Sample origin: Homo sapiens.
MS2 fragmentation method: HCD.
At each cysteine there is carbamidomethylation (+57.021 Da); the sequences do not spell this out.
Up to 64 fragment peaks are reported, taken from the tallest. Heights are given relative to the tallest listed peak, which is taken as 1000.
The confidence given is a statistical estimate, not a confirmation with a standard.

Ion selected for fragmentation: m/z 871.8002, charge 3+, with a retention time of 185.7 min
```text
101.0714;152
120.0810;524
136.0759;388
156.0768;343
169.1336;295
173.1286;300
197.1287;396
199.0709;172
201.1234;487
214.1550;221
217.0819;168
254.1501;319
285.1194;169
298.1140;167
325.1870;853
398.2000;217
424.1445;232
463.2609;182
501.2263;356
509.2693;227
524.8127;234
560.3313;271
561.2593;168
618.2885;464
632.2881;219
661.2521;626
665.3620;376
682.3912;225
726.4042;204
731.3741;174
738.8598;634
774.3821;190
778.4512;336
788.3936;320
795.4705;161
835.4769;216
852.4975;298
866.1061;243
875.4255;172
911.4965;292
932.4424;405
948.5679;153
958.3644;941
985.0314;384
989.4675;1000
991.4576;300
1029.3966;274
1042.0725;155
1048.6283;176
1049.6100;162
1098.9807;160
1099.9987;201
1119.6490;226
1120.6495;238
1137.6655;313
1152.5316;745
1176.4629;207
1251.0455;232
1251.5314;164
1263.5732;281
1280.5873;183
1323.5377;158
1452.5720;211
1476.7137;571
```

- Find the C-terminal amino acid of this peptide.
  Histidine, H.

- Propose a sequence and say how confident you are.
  QLGNLGVLGITAPVQYGGSGLGYLEH, 99%

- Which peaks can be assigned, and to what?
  [(156.08, "y1"), (285.12, "y2"), (398.20, "y3"), (561.26, "y4"), (618.29, "y5"), (731.37, "y6"), (788.39, "y7"), (875.43, "y8"), (932.44, "y9"), (989.47, "y10"), (1152.53, "y11"), (1280.59, "y12"), (1476.71, "y14"), (738.86, "y14++"), (774.38, "y15++"), (682.39, "b7"), (795.47, "b8"), (852.50, "b9"), (1137.67, "b12"), (1263.57, "y12-NH3"), (632.29, "y12-NH3++"), (509.27, "b5-NH3"), (665.36, "b7-NH3"), (778.45, "b8-NH3"), (835.48, "b9-NH3"), (1048.63, "b11-H2O"), (1049.61, "b11-NH3"), (1119.65, "b12-H2O"), (1120.65, "b12-NH3"), (101.07, "a1"), (214.16, "a2"), (866.11, "precursor-NH3+++"), (169.13, "internal-PV-CO"), (197.13, "internal-PV"), (325.19, "internal-PVQ"), (136.08, "Y immonium")]